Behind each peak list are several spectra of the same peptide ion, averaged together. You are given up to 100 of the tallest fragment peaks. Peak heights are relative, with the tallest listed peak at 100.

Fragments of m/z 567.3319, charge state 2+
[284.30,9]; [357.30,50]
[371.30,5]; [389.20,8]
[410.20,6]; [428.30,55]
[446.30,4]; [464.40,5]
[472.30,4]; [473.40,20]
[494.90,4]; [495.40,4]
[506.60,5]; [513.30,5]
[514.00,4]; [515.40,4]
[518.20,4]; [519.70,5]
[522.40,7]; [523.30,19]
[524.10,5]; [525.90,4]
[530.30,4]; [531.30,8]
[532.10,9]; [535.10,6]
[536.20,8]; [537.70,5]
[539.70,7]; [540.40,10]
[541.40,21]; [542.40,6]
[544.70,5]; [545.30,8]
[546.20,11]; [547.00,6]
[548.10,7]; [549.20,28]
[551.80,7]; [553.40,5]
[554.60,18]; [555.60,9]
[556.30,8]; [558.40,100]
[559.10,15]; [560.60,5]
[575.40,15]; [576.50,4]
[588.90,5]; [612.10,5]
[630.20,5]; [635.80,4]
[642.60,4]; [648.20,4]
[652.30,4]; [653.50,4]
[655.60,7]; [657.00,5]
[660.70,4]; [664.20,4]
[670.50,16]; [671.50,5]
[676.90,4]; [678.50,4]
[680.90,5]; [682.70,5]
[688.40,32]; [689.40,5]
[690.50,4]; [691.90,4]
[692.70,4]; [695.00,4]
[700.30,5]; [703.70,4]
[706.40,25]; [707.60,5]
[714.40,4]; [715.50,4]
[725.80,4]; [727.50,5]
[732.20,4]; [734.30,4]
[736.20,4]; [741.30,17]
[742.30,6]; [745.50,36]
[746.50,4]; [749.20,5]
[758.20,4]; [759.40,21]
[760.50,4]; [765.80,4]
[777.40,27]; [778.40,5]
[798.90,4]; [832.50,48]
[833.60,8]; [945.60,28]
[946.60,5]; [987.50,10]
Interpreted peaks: [(357.30, "y3"), (428.30, "y4"), (575.40, "y5"), (688.40, "y6"), (745.50, "y7"), (832.50, "y8"), (945.60, "y9"), (473.40, "y9++"), (389.20, "b4"), (446.30, "b5"), (706.40, "b7"), (777.40, "b8"), (987.50, "b10"), (284.30, "b3-H2O"), (371.30, "b4-H2O"), (541.40, "b6-H2O"), (759.40, "b8-H2O"), (558.40, "precursor-H2O++"), (542.40, "b6-H2O 13C"), (576.50, "y5 13C"), (689.40, "y6 13C"), (707.60, "b7 13C"), (746.50, "y7 13C"), (760.50, "b8-H2O 13C"), (778.40, "b8 13C"), (833.60, "y8 13C"), (946.60, "y9 13C")]
Peptide matches:
- STLSGLFAPLK (near certain, 99%)
Formula: C53H88N12O15
Bond coverage: 8 of 10
Protein: INSIG family protein (ins1, Q9Y7R5)
Residues: 37-47
Taxon: Schizosaccharomyces pombe
Order taken from the database: S1-T2, P9-L10

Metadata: The biological material was derived from Schizosaccharomyces pombe. Fragment ions were generated by CID. MS2 resolution: low (0.5 m/z tolerance).